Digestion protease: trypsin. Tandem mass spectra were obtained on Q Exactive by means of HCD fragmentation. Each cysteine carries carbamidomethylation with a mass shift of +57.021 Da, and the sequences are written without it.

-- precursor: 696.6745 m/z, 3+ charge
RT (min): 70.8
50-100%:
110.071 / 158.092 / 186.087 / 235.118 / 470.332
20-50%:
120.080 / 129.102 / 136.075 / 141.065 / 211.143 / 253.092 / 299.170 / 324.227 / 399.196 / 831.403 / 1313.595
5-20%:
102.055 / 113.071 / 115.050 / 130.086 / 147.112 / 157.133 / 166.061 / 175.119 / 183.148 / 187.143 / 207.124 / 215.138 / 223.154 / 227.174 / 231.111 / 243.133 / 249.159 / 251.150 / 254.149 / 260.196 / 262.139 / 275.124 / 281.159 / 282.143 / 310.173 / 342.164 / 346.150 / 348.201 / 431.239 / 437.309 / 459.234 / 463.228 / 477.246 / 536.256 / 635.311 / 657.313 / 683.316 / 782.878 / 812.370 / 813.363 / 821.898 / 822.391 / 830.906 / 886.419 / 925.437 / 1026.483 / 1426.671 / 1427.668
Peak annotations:
imm(E)	102.055
imm(H)	110.071
imm(F)	120.080
y1-H2O	129.102
y1-NH3	130.086
y1	147.112
a2	158.092
b2	186.087
internal TL-CO	187.143
internal PH-CO	207.124
internal TL	215.138
internal HI-CO	223.154
internal PH	235.118
internal LE	243.133
internal HI	251.150
internal HD	253.092
y2	262.139
internal HH	275.124
b3-H2O	281.159
b3-NH3	282.143
b3	299.170
y5²⁺	342.164
internal PHI	348.201
y3	399.196
y7²⁺	463.228
internal LEPH	477.246
y4	536.256
internal PHISAE	635.311
y11²⁺	657.313
y5	683.316
y6	812.370
y14-H2O²⁺	821.898
y14-NH3²⁺	822.391
y14²⁺	830.906
y14²⁺ 13C	831.403
y15-H2O²⁺	886.419
y7	925.437
y8	1026.483
y11	1313.595
y12	1426.671
y12 13C	1427.668
Proposed sequence: NALEPHISAETLEFHHDK
Confidence: very strong
Alternative assignments: nothing close
Chemical formula: C92H138N26O30 | Calculated mass: 2087.0072 Da | Cleavages seen: 13 of 17 | Observed mass: 2087.002 Da | Order not fixed by the main ion series: N1-A2, P5-H6, S8-E10